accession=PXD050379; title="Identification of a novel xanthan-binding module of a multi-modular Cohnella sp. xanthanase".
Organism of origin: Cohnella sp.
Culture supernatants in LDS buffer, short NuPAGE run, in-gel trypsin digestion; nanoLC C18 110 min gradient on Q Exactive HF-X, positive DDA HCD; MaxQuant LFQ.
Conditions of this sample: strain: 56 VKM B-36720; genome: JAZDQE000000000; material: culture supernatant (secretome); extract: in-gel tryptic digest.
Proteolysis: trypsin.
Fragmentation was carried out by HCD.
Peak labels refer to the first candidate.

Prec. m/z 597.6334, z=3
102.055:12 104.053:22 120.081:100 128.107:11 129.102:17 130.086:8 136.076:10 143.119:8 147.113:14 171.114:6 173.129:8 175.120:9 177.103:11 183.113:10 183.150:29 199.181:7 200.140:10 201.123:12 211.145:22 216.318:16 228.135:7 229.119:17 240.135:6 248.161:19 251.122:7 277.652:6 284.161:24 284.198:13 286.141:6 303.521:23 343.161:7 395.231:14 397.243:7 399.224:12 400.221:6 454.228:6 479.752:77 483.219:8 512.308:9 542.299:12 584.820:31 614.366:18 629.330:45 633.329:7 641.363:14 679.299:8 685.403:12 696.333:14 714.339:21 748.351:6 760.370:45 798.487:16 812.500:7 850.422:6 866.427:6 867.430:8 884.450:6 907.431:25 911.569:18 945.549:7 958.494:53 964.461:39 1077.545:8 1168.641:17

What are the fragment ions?
- 147.113: y1
- 248.161: y2
- 395.231: y3
- 542.299: y4
- 629.330: y5
- 760.370: y6
- 907.431: y7
- 454.228: y7++
- 964.461: y8
- 1077.545: y9
- 251.122: b4++
- 714.339: b6
- 884.450: b8
- 129.102: y1-H2O
- 130.086: y1-NH3
- 240.135: b2-H2O
- 483.219: b4-H2O
- 696.333: b6-H2O
- 867.430: b8-NH3
- 102.055: a1
- 143.119: int. LG-CO
- 171.114: int. LG
- 200.140: int. NL-CO
- 201.123: int. EV-CO
- 228.135: int. NL
- 229.119: int. EV
- 343.161: int. NEV
- 104.053: imm M
- 120.081: imm F

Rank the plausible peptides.
EKNEVNLGFMSFFTK, 99%

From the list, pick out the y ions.
y1, y2, y3, y4, y5, y6, y7, y8 and y9.

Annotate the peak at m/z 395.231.
Ion: y3. m/z: 395.231. Corresponds to the last 3 residues (FTK), charge 1+.